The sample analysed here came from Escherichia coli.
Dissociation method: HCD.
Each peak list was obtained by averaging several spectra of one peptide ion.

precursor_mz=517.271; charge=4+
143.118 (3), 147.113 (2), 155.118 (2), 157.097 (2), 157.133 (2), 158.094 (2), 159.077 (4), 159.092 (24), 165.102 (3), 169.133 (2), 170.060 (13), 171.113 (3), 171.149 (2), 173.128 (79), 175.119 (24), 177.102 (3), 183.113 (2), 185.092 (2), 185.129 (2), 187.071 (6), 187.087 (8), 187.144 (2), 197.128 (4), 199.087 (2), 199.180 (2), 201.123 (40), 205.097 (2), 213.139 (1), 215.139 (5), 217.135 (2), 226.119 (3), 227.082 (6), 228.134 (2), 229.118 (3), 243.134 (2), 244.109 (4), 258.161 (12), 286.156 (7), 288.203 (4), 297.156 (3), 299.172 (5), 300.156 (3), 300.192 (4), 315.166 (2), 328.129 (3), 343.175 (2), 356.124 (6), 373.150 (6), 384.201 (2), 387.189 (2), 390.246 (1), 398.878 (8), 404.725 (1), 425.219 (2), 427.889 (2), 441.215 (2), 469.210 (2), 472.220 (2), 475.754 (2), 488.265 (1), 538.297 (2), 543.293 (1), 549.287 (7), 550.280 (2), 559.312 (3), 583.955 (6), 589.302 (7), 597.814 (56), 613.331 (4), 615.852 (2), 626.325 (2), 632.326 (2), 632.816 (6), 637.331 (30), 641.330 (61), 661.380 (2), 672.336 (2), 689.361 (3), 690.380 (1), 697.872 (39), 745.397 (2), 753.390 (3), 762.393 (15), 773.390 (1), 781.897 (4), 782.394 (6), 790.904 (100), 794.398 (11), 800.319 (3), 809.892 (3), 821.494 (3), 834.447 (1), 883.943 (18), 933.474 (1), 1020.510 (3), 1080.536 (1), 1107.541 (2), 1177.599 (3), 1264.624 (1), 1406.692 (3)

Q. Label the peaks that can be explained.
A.
  175.119 y1
  390.246 y3
  550.280 y4
  794.398 y6
  475.754 y7 2+
  549.287 y8 2+
  597.814 y9 2+
  398.878 y9 3+
  641.330 y10 2+
  427.889 y10 3+
  697.872 y11 2+
  762.393 y12 2+
  790.904 y13 2+
  883.943 y14 2+
  933.474 y15 2+
  201.123 b2
  300.192 b3
  543.293 b5
  672.336 b6
  158.094 y1-NH3
  1080.536 y8-NH3
  1177.599 y9-NH3
  589.302 y9-NH3 2+
  1264.624 y10-NH3
  632.326 y10-H2O 2+
  632.816 y10-NH3 2+
  689.361 y11-NH3 2+
  753.390 y12-H2O 2+
  781.897 y13-H2O 2+
  782.394 y13-NH3 2+
  183.113 b2-H2O
  173.128 a2
  157.097 int. SP-CO
  159.077 int. GE-CO
  185.092 int. SP
  187.071 int. GE
  215.139 int. EI-CO
  243.134 int. EI
  244.109 int. WG
  258.161 int. VW-CO
  286.156 int. VW
  300.156 int. GEI
  343.175 int. VWG
  373.150 int. WGE
  387.189 int. GEIS
  472.220 int. VWGE
  488.265 int. SPFR
  159.092 W immonium

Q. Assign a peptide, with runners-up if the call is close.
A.
#1 TVVWGEISPFRPFC[+57.0215]SKR - secure, 99%

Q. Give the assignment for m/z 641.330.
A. That's y10 2+ at m/z 641.330, in other words the last 10 residues (SPFRPFCSKR), charge 2+.

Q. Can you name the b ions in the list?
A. b2, b3, b5 and b6.

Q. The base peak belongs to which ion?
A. The peak at m/z 790.904 belongs to y13 2+, i.e. the last 13 residues (GEISPFRPFCSKR), charge 2+.